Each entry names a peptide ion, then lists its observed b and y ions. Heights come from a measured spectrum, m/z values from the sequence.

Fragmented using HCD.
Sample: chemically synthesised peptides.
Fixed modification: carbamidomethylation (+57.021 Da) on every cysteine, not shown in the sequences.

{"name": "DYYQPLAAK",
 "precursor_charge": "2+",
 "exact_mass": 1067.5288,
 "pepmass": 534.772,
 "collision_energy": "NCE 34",
 "mass_to_charge": [147.1128, 218.1499, 279.0975, 289.1870, 402.2711, 442.1609, 499.3239, 627.3824, 790.4457],
 "rel": [60, 110, 270, 220, 60, 40, 999, 80, 340],
 "ann": ["y1", "y2", "b2", "y3", "y4", "b3", "y5", "y6", "y7"]}

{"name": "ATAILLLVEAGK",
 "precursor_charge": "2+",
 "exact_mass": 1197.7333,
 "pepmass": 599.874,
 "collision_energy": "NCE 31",
 "mass_to_charge": [173.0921, 244.1292, 357.2133, 421.7709, 470.2973, 583.3813, 616.3665, 729.4505, 842.5346, 955.6187, 1026.6558],
 "rel": [308, 259, 530, 25, 284, 136, 666, 999, 789, 271, 333],
 "ann": ["b2", "b3", "b4", "y8++", "b5", "b6", "y6", "y7", "y8", "y9", "y10"]}

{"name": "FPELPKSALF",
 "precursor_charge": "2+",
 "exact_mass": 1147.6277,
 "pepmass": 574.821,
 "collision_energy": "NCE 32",
 "mass_to_charge": [166.0863, 245.1284, 279.1703, 374.1711, 435.7396, 437.2395, 487.2551, 492.2816, 501.2870, 565.3344, 662.3872, 712.4028, 775.4713, 870.4720, 904.5139, 983.5560],
 "rel": [529, 270, 150, 300, 50, 40, 150, 60, 609, 110, 999, 40, 350, 140, 180, 110],
 "ann": ["y1", "b2", "y2", "b3", "b8++", "y4", "b4", "b9++", "y9++", "y5", "y6", "b6", "y7", "b8", "y8", "b9"]}

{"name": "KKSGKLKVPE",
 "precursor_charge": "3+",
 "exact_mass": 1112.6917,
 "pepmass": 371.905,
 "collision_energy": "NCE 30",
 "mass_to_charge": [129.1022, 148.0604, 245.1132, 257.1972, 265.1765, 293.1840, 321.7185, 344.1816, 357.2314, 385.7660, 401.2507, 429.2582, 435.3002, 472.2766, 483.8266, 493.3057, 529.3456, 585.3607, 642.4297, 770.5247, 857.5091],
 "rel": [470, 180, 999, 20, 20, 10, 30, 70, 10, 50, 170, 60, 130, 70, 20, 160, 30, 40, 70, 20, 10],
 "ann": ["b2++", "y1", "y2", "b2", "b5++", "y5++", "b6++", "y3", "y6++", "b7++", "b4", "y8++", "b8++", "y4", "b9++", "y9++", "b5", "y5", "b6", "b7", "y8"]}

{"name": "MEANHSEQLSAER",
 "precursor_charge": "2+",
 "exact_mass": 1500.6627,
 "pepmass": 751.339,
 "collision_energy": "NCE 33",
 "mass_to_charge": [175.1190, 261.0904, 304.1616, 332.1275, 375.1987, 446.1704, 462.2307, 528.7571, 575.3148, 583.2293, 585.7785, 621.2971, 670.2614, 685.8184, 703.3734, 799.3040, 832.4159, 919.4479, 927.3625, 1040.4465, 1056.5068, 1127.4786, 1170.5498, 1241.5869, 1327.5583, 1370.6295],
 "rel": [290, 380, 70, 160, 90, 90, 270, 460, 170, 230, 210, 420, 90, 140, 230, 60, 350, 999, 60, 70, 340, 20, 110, 120, 20, 20],
 "ann": ["y1", "b2", "y2", "b3", "y3", "b4", "y4", "y9++", "y5", "b5", "y10++", "y11++", "b6", "y12++", "y6", "b7", "y7", "y8", "b8", "b9", "y9", "b10", "y10", "y11", "b12", "y12"]}

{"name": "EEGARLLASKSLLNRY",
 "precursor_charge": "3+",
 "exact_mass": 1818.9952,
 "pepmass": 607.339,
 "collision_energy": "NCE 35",
 "mass_to_charge": [182.0812, 259.0925, 272.1297, 328.6718, 338.1823, 385.2138, 447.2638, 452.2252, 490.7798, 526.2984, 528.2958, 543.2521, 565.3093, 571.8118, 582.8404, 628.3539, 656.3362, 678.3933, 752.9515, 765.4254, 769.4203, 781.4623, 840.4574, 845.9836, 893.5203, 927.4894, 980.5524, 1051.5895, 1055.5844],
 "rel": [50, 80, 10, 10, 40, 20, 110, 260, 50, 20, 20, 70, 609, 170, 20, 60, 60, 380, 10, 999, 100, 250, 190, 70, 80, 170, 70, 40, 60],
 "ann": ["y1", "b2", "b5++", "b6++", "y2", "b7++", "y7++", "y3", "y8++", "y9++", "b10++", "b5", "y4", "b11++", "y10++", "b12++", "b6", "y5", "y13++", "y6", "b7", "y14++", "b8", "y15++", "y7", "b9", "y8", "y9", "b10"]}

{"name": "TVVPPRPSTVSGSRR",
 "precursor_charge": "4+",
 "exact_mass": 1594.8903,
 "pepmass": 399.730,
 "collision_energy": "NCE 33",
 "mass_to_charge": [175.1190, 201.1234, 281.6564, 331.1906, 368.2074, 400.5583, 432.9092, 465.9320, 473.7569, 475.2736, 561.3193, 562.3056, 600.3338, 648.8602],
 "rel": [140, 230, 20, 10, 20, 130, 999, 420, 80, 20, 10, 80, 160, 100],
 "ann": ["y1", "b2", "y5++", "y6++", "y10+++", "y11+++", "y12+++", "y13+++", "y9++", "y4", "b11++", "y5", "y11++", "y12++"]}